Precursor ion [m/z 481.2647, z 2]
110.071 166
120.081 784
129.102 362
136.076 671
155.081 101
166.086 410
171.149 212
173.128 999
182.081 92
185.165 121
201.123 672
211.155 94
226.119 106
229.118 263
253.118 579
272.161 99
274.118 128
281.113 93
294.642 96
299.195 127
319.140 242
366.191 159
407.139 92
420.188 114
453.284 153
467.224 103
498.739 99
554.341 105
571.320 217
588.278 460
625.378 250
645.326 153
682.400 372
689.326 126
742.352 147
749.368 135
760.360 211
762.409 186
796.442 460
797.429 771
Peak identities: 166.09 [y1], 749.37 [y7], 554.34 [b5], 625.38 [b6], 682.40 [b7], 796.44 [b8], 319.14 [y3-H2O], 185.17 [a2], 120.08 [imm. F]
Likeliest peptide: VLRNAAGNF - high
Mods: none; Share of listed intensity explained: 27%; Backbone bonds with an ion: 5 of 8; Protein match: Delta-1-pyrroline-5-carboxylate dehydrogenase, mitochondrial (ALDH4A1, P30038); Taxon: Homo sapiens; Residues the ladder does not order: V1-L2, R3-A5

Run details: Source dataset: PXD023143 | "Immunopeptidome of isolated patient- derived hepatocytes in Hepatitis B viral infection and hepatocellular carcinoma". The sample under study is from Homo sapiens. These are peptides measured without any protease digest. Instrument: Orbitrap Fusion Lumos; fragmentation: HCD.